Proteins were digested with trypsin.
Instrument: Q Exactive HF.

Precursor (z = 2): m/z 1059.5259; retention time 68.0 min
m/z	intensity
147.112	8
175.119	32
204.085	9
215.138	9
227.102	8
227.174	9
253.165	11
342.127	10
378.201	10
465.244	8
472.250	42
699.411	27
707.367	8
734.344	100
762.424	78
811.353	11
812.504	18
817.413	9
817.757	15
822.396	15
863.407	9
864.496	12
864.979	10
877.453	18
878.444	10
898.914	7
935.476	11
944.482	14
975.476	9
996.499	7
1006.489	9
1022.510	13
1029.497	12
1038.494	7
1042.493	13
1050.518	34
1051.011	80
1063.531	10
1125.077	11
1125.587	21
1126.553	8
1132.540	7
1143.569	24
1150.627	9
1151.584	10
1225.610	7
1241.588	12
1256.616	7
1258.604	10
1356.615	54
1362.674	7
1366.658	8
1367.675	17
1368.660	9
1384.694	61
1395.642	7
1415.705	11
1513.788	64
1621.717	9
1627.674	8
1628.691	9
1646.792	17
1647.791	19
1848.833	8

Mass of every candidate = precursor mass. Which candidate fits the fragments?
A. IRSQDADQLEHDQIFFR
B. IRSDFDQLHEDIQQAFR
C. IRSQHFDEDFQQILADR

B, peptide IRSDFDQLHEDIQQAFR.

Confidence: high
Ions assigned: 175.12 = y1, 762.42 = y6, 877.45 = y7, 1006.49 = y8, 1143.57 = y9, 1256.62 = y10, 1384.69 = y11, 1646.79 = y13, 1848.83 = y15, 472.25 = b4, 734.34 = b6, 975.48 = b8, 1241.59 = b10, 1356.62 = b11, 863.41 = b14++, 898.91 = b15++, 1367.68 = y11-NH3, 253.17 = b2-NH3, 1050.52 = p-H2O++, 1051.01 = p-NH3++, 1647.79 = y13 iso1